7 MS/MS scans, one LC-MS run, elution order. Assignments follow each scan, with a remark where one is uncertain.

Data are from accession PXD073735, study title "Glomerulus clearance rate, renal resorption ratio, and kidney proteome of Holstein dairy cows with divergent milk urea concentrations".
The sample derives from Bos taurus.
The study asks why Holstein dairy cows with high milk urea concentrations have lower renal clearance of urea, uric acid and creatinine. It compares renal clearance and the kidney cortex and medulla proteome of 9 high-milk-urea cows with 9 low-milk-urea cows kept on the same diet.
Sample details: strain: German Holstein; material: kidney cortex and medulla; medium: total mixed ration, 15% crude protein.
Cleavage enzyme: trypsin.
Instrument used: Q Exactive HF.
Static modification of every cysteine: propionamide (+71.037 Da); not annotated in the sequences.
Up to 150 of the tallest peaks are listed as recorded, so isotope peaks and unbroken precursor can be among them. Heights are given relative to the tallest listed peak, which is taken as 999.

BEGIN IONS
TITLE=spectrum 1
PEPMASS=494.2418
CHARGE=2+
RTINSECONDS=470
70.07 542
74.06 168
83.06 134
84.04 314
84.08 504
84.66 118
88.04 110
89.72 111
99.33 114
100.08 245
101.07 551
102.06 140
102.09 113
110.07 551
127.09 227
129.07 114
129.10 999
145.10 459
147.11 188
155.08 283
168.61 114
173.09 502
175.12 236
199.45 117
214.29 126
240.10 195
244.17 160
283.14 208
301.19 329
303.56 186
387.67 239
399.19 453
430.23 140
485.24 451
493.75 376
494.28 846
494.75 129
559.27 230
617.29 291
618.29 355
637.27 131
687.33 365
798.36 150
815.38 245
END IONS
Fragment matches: y1+ at 147.11 | y2+ at 244.17 | y3+ at 301.19 | y4+ at 430.23 | y5+ at 559.27 | y6+ at 687.33 | y7+ at 815.38 | b2+ at 173.09 | y1-H2O+ at 129.10 | y7-NH3+ at 798.36 | y7-H2O++ at 399.19 | b2-H2O+ at 155.08 | b3-H2O+ at 283.14 | a2+ at 145.10 | precursor-H2O++ at 485.24 | immonium P at 70.07 | immonium T at 74.06 | immonium E-H2O at 84.04 | immonium K-NH3 at 84.08 | immonium Q at 101.07 | immonium E at 102.06
Call: ATQQEEGPK
Confidence: firm, 99%
Competing matches: nothing close
Intensity explained: 59%
Taxon: Bos taurus

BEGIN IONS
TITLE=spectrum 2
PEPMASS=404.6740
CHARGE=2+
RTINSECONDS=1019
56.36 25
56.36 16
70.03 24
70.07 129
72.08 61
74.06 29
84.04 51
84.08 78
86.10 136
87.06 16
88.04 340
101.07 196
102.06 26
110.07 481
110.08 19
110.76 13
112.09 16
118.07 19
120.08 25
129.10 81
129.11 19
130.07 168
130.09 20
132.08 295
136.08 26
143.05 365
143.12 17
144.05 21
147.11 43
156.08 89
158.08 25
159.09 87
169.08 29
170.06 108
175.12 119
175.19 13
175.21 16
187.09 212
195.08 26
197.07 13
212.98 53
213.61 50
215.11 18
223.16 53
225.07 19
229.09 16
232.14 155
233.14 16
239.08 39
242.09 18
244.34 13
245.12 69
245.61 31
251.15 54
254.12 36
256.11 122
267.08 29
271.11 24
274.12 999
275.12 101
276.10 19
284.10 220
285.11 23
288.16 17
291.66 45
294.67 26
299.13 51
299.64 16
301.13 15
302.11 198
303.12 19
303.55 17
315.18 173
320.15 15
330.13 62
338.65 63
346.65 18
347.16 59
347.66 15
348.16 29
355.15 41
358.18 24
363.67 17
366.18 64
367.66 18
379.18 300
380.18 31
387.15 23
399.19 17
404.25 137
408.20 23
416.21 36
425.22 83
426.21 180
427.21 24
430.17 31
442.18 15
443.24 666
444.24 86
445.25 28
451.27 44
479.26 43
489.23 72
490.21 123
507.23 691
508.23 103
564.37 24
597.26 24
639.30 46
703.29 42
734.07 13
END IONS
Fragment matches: no assignments
Call: unidentified

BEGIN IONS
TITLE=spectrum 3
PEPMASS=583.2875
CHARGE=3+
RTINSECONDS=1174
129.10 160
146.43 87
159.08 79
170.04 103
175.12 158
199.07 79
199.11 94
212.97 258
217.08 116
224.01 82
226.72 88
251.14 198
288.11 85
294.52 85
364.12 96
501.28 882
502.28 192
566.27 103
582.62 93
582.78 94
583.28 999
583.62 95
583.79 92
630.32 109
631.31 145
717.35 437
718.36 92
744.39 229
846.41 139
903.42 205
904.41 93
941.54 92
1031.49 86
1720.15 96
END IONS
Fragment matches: no assignments
Call: no confident match

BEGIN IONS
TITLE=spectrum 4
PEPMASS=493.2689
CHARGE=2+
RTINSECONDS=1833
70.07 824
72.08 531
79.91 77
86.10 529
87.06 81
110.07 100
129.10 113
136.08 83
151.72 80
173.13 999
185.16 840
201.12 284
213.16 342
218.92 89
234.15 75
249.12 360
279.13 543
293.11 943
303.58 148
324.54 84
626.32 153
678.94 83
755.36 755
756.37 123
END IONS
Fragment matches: no assignments
Call: unidentified

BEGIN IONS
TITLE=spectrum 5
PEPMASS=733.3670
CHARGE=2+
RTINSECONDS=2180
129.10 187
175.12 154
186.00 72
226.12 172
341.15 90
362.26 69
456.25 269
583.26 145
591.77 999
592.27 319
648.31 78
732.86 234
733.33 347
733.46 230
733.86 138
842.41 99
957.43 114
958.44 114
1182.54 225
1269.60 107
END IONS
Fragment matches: y1+ at 175.12 | y4+ at 456.25 | y7+ at 842.41 | y8+ at 957.43 | y10+ at 1182.54 | y10++ at 591.77 | y11++ at 648.31 | y10-NH3++ at 583.26 | int. PQ at 226.12 | int. PQD at 341.15 | y10++ iso1 at 592.27
Call: LGLPQDQEEPSPR
Confidence: firm, 98%
Competing matches: nothing close
Intensity explained: 64%

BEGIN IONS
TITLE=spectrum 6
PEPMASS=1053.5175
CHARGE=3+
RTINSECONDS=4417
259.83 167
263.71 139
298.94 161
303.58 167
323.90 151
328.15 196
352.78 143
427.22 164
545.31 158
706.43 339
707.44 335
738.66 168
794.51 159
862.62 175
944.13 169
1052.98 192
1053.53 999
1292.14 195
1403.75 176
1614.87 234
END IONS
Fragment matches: no assignments
Call: unknown

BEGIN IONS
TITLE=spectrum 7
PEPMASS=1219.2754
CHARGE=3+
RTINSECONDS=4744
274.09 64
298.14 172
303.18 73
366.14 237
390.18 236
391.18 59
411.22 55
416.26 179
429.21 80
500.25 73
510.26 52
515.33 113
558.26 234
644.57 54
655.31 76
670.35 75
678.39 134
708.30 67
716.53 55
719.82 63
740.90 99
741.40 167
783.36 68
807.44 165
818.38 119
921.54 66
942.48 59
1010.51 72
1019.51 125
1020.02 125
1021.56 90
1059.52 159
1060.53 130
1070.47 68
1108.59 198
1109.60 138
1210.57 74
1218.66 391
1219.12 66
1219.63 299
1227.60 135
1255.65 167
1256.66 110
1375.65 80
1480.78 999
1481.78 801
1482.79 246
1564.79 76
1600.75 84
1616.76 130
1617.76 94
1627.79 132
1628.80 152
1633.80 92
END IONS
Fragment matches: no assignments
Call: unknown